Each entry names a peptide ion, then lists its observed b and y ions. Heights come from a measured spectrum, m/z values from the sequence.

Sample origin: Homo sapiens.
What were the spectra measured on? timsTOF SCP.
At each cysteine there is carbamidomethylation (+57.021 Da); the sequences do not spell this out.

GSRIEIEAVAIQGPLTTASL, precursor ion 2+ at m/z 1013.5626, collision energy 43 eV
290.171 ... 71.6 [y3]
391.219 ... 67.9 [y4]
492.266 ... 73.9 [y5]
543.289 ... 49.2 [b5]
656.373 ... 62.7 [b6]
702.403 ... 53.0 [y7]
759.425 ... 100.0 [y8]
785.415 ... 78.4 [b7]
887.483 ... 76.1 [y9]
955.521 ... 71.6 [b9]
1000.567 ... 8.2 [y10]
1026.558 ... 7.5 [b10]
1071.604 ... 29.9 [y11]
1139.642 ... 81.3 [b11]
1267.700 ... 44.8 [b12]

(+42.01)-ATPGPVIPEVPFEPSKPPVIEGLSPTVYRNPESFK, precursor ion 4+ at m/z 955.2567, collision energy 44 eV
381.213 ... 94.0 [y3]
565.298 ... 48.2 [b6]
570.296 ... 78.3 [y9++]
607.309 ... 85.5 [y5]
678.382 ... 68.7 [b7]
712.862 ... 100.0 [y12++]
968.512 ... 77.1 [y17++]
1221.655 ... 49.4 [y22++]

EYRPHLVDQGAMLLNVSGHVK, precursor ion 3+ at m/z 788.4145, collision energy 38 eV
383.240 ... 71.9 [y3]
398.709 ... 82.0 [b6++]
440.262 ... 59.7 [y4]
448.243 ... 84.9 [b7++]
449.214 ... 69.0 [b3]
505.756 ... 77.0 [b8++]
527.294 ... 100.0 [y5]
569.786 ... 87.8 [b9++]
598.296 ... 65.5 [b10++]
626.362 ... 73.4 [y6]
633.815 ... 49.6 [b11++]
683.326 ... 38.1 [b5]
699.335 ... 68.4 [b12++]
740.405 ... 36.0 [y7]
755.877 ... 54.0 [b13++]
796.410 ... 46.8 [b6]
853.489 ... 94.2 [y8]
895.478 ... 22.3 [b7]
958.015 ... 72.7 [y18++]
966.573 ... 70.5 [y9]
1010.505 ... 15.8 [b8]
1097.614 ... 65.5 [y10]
1225.672 ... 18.0 [y12]
1266.623 ... 31.7 [b11]

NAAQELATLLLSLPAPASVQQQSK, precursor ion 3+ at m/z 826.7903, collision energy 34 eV
362.203 ... 43.2 [y3]
385.183 ... 32.2 [b4]
486.759 ... 77.1 [y9++]
570.804 ... 100.0 [y11++]
627.310 ... 62.7 [b6]
627.346 ... 79.6 [y12++]
698.347 ... 66.9 [b7]
804.421 ... 54.2 [y7]
972.511 ... 21.2 [y9]
1025.563 ... 37.3 [b10]
1138.647 ... 63.6 [b11]
1140.601 ... 28.0 [y11]
1340.717 ... 68.7 [y13]

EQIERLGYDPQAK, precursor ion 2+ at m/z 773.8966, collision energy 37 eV
346.208 ... 29.1 [y3]
443.261 ... 100.0 [y4]
558.288 ... 30.2 [y5]
769.420 ... 48.3 [b6]
778.373 ... 46.7 [y7]
826.442 ... 19.2 [b7]
989.505 ... 43.4 [b8]
1104.532 ... 35.2 [b9]

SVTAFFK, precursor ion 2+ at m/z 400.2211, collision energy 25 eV
288.155 ... 39.8 [b3]
294.181 ... 49.8 [y2]
359.193 ... 46.0 [b4]
441.250 ... 100.0 [y3]
506.261 ... 55.5 [b5]
512.287 ... 46.0 [y4]
613.334 ... 76.8 [y5]
653.329 ... 15.2 [b6]
712.403 ... 25.6 [y6]

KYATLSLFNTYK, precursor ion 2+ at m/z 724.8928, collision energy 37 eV
292.166 ... 74.2 [b2]
363.203 ... 12.2 [b3]
672.335 ... 33.3 [y5]
777.451 ... 66.7 [b7]
785.419 ... 51.0 [y6]
872.451 ... 100.0 [y7]
1038.562 ... 41.5 [b9]
1157.620 ... 19.7 [y10]